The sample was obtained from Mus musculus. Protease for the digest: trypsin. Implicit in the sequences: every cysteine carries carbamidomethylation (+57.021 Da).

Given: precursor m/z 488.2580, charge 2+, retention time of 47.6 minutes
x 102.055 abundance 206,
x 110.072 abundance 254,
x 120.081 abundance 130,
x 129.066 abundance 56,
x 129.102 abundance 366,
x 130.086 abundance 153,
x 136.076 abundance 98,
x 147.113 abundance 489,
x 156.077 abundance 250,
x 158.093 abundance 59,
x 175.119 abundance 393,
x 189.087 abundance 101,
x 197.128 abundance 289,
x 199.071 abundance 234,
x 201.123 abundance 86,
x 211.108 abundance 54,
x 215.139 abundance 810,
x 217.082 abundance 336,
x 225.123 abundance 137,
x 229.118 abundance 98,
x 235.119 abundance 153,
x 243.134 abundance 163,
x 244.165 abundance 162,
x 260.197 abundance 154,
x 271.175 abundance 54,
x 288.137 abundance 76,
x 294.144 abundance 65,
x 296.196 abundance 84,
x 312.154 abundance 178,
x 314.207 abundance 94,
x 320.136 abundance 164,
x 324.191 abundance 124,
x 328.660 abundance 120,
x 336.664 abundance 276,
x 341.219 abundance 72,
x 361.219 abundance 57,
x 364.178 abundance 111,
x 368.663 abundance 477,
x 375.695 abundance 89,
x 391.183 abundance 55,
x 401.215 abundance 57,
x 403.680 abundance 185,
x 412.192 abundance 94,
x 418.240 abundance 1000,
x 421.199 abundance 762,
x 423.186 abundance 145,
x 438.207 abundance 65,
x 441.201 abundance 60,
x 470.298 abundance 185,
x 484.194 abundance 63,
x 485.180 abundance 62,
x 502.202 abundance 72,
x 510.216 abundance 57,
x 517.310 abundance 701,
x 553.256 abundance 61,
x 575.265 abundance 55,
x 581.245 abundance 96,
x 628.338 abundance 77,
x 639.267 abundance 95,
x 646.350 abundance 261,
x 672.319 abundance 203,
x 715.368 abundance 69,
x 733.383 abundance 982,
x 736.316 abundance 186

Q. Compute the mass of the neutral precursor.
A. 974.501 Da, calculated as (m/z − 1.00728) × 2.

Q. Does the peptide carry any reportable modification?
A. No, none.

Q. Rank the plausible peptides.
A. ELSEVGSVR
Posterior probability: 0.99
Competing matches: none

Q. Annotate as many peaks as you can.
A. 175.119 y1, 361.219 y3, 418.240 y4, 517.310 y5, 646.350 y6, 733.383 y7, 243.134 b2, 158.093 y1-NH3, 401.215 y4-NH3, 628.338 y6-H2O, 715.368 y7-H2O, 225.123 b2-H2O, 312.154 b3-H2O, 441.201 b4-H2O, 102.055 a1, 215.139 a2, 189.087 internal SE-CO, 199.071 internal SE-H2O, 201.123 internal LS, 211.108 internal EV-H2O, 217.082 internal SE, 229.118 internal EV

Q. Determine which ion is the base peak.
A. Ion y4 is the peak at m/z 418.240: the last 4 residues (GSVR), charge 1+.

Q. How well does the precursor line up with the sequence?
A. The theoretical m/z is 488.2589, which gives an error of -1.9 ppm.